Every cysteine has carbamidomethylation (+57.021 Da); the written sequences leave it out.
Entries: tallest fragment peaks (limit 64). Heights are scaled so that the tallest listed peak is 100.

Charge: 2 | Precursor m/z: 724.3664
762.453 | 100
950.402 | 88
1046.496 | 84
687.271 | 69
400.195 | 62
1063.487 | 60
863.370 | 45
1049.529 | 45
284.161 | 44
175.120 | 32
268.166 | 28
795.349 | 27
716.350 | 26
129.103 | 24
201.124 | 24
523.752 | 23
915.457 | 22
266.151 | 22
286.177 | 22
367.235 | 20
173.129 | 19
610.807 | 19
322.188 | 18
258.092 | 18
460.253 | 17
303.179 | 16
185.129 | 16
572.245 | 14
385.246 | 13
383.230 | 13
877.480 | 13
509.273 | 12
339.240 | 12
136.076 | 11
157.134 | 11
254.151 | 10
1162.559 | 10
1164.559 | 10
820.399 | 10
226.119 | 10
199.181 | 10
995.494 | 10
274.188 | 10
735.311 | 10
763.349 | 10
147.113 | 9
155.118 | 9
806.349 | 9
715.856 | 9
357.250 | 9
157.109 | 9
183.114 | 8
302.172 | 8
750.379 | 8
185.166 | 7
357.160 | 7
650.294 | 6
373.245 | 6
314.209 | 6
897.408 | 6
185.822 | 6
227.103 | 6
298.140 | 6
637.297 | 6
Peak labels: 175.120 = y1, 274.188 = y2, 460.253 = y4, 735.311 = y6, 806.349 = y7, 863.370 = y8, 950.402 = y9, 1063.487 = y10, 1162.559 = y11, 185.129 = b2, 286.177 = b3, 385.246 = b4, 157.109 = y1-H2O, 268.166 = b3-H2O, 367.235 = b4-H2O, 157.134 = a2, 357.250 = a4, 715.856 = prec-NH3²⁺, 314.209 = int(TVL)
Top hit: LATVLSGACDGEVR
Posterior probability: 99%
Modified residues: only the fixed ones
Backbone bonds with an ion: 10 of 13
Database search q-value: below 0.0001
Source protein: DDB1- and CUL4-associated factor 13 (DCAF13, Q9NV06)
Residues: 79-92
Neutral mass: 1446.718 Da
Residues the ladder does not order: L1-A2, C9-D10, G11-E12

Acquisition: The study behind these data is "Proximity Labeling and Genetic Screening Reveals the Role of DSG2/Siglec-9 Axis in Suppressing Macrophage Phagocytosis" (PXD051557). This one is from Homo sapiens. Conditions of this sample: strain: A375 melanoma cell line; material: cells; extract: streptavidin enrichment of biotinylated proteins. The protease here was trypsin. Note that the data were acquired on Q Exactive with HCD fragmentation.